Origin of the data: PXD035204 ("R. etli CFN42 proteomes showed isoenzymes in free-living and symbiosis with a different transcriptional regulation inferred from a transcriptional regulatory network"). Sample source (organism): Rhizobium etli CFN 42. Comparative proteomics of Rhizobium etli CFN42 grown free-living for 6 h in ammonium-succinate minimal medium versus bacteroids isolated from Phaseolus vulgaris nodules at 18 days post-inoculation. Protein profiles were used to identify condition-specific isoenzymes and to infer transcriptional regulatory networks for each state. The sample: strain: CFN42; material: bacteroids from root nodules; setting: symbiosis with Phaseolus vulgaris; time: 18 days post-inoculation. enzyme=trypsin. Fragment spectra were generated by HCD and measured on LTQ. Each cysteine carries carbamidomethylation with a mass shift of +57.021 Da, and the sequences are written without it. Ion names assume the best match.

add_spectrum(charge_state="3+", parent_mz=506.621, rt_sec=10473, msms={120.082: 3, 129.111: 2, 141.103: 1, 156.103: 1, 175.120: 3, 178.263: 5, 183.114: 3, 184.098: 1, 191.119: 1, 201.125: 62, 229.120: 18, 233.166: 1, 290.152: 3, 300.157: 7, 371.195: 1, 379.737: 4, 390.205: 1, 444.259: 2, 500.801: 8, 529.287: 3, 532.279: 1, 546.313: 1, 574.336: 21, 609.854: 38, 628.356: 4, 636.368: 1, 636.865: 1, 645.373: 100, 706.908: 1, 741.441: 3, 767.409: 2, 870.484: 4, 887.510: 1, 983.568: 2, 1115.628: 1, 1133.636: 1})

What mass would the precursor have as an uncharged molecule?
1516.841 Da, obtained as 3 × (m/z − 1.00728).

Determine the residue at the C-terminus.
Arginine, written R.

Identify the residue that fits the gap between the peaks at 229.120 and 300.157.
They sit 71.037 apart, and that matches alanine (A) (residue mass 71.037).

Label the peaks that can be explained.
- y1 +R, 175.120
- y4 +TNR, 546.313
- y6++ +LV, 379.737
- y7 +E, 887.510
- y7++, 444.259
- y8++ +L, 500.801
- y9++ +F, 574.336
- y10++ +A, 609.854
- b2 +DL, 229.120
- b3 +A, 300.157
- b4 +A, 371.195
- y4-NH3, 529.287
- y5-NH3, 628.356
- y6-NH3, 741.441
- y7-NH3, 870.484
- y8-NH3, 983.568
- y11-H2O++, 636.368
- y11-NH3++, 636.865
- a2, 201.125
- int(AAF), 290.152
- int(FLE), 390.205
- imm(F), 120.082

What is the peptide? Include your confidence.
DLAAFLELVTNRR
Match confidence: 0.99
Other contenders: none

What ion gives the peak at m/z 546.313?
The m/z 546.313 peak is y4, meaning the last 4 residues (TNRR), charge 1+.

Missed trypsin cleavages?
Cleavage was missed after R12, for a total of 1.

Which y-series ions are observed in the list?
y1, y4, y6, y7, y8, y9 and y10.

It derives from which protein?
Hypothetical conserved protein (RHE_PD00078, Q8KL07), residues 183 to 195.